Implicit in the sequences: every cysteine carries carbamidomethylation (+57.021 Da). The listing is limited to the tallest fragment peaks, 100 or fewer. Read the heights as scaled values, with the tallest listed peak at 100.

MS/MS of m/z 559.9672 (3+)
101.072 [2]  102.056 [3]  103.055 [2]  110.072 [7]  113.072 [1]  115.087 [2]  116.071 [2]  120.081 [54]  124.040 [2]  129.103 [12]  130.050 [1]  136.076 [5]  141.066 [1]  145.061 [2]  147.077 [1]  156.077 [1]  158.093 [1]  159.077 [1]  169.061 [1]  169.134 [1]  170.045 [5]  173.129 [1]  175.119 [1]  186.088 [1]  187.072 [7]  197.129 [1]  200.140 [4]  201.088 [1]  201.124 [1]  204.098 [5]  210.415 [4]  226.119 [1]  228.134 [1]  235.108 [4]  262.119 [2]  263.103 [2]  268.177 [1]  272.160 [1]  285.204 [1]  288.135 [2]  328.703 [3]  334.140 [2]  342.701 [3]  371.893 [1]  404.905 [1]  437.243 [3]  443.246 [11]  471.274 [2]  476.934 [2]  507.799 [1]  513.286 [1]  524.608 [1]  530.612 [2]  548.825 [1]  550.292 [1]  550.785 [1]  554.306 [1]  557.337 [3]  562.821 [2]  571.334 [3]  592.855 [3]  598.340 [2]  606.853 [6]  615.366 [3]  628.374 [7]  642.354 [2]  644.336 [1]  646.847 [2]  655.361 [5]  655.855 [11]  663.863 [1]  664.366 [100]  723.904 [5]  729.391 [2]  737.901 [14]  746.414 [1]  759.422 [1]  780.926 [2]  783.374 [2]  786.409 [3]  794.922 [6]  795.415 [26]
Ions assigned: 204.098 [y2 +NA], 285.204 [b2 +KR], 342.701 [b5++ +VYH], 471.274 [b7++ +TR], 571.334 [b9++ +TV], 606.853 [b10++ +A], 664.366 [b11++ +D], 737.901 [b12++ +F], 794.922 [b13++ +N], 186.088 [y2-H2O], 187.072 [y2-NH3], 334.140 [y3-NH3], 268.177 [b2-NH3], 513.286 [b8-NH3++], 562.821 [b9-NH3++], 598.340 [b10-NH3++], 655.361 [b11-H2O++], 655.855 [b11-NH3++], 729.391 [b12-NH3++], 786.409 [b13-NH3++], 173.129 [int TV-CO], 201.124 [int TV], 235.108 [int DF-CO], 262.119 [int FN], 263.103 [int DF], 272.160 [int TVA], 110.072 [H immonium], 120.081 [F immonium], 136.076 [Y immonium]
Candidate: KRVYHTRTVADFNA - very high, 99%
Modifications: none; Elemental formula: C74H116N24O21; Calculated monoisotopic mass: 1676.8747 Da; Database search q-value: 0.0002; Order taken from the database: K1-R2, V3-H5, T6-R7, T8-V9

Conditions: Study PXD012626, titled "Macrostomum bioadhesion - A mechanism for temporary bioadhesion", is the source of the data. Sample organism: Macrostomum lignano. Conditions of this sample: strain: DV1; material: tail tissue; extract: deglycosylated. Proteolysis: Lys-N. The instrument in this experiment was Q Exactive; ions were fragmented by HCD.